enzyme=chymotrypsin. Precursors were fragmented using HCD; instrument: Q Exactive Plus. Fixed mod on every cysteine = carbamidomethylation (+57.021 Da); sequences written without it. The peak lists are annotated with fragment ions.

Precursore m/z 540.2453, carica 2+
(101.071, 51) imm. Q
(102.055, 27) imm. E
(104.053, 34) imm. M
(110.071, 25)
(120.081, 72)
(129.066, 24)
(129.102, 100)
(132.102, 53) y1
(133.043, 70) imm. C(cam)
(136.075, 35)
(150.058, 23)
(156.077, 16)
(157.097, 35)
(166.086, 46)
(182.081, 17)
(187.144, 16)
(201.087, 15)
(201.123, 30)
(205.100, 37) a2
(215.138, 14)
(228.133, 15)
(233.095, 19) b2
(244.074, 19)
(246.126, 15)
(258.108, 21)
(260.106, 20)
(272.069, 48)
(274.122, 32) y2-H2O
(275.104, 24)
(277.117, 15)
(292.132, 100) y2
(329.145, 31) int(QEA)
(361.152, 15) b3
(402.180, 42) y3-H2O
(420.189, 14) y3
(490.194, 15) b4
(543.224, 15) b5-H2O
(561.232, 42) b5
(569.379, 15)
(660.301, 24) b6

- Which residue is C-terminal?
  L/I = leucine or isoleucine.

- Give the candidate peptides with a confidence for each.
  TMQEAVQCL
Estimated confidence: 99%

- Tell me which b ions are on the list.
  b2, b3, b4, b5 and b6.

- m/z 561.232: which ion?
  The peak at m/z 561.232 comes from b5, that is, the first 5 residues (TMQEA), charge 1+.

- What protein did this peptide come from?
  WD repeat-containing protein 47 (WDR47, O94967), residues 113 to 121.

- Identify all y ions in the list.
  y1, y2 and y3.